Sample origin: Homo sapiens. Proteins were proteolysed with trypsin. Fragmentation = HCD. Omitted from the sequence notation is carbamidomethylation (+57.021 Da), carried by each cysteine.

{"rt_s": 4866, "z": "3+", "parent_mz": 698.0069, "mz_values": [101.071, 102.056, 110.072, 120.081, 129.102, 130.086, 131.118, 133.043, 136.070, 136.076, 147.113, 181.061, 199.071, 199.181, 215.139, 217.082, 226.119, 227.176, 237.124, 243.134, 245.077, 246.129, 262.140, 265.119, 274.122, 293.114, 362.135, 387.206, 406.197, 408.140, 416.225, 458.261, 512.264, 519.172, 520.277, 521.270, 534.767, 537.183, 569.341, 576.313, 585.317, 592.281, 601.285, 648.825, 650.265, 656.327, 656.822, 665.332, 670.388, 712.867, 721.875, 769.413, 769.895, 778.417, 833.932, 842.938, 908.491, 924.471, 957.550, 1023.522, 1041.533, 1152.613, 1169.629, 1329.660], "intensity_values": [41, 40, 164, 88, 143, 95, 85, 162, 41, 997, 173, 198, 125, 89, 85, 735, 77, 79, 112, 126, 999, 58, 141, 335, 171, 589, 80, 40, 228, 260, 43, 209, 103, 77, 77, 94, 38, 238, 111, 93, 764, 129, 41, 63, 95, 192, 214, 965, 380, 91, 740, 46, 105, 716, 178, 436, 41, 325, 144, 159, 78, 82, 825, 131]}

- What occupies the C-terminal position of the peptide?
  Lysine (K)

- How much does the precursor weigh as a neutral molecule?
  From (m/z − 1.00728) × 3 we get 2090.999 Da.

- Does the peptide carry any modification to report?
  None to report.

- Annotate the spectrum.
  102.06: immonium E; 129.10: y1-H2O; 130.09: y1-NH3; 133.04: immonium C(cam); 136.08: immonium Y; 147.11: y1; 199.18: internal LL-CO; 215.14: internal EL-CO; 217.08: a2; 227.18: internal LL; 243.13: internal EL; 245.08: b2; 246.13: internal LC-CO; 262.14: y2; 265.12: internal EY-CO; 274.12: internal LC; 293.11: internal EY; 387.21: internal LLC; 406.20: internal YEL; 408.14: b3; 458.26: y4; 519.17: b4-H2O; 537.18: b4; 576.31: y10-H2O++; 585.32: y10++; 650.27: b5; 656.33: y11-H2O++; 656.82: y11-NH3++; 665.33: y11++; 712.87: y12-H2O++; 721.88: y12++; 769.41: y13-H2O++; 778.42: y13++; 833.93: y14-H2O++; 842.94: y14++; 924.47: y15++; 957.55: y8; 1169.63: y10; 1329.66: y11

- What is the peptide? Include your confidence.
  DEYELLCPDNTRKPVDK
Probability: 99%
Lower-ranked matches: nothing close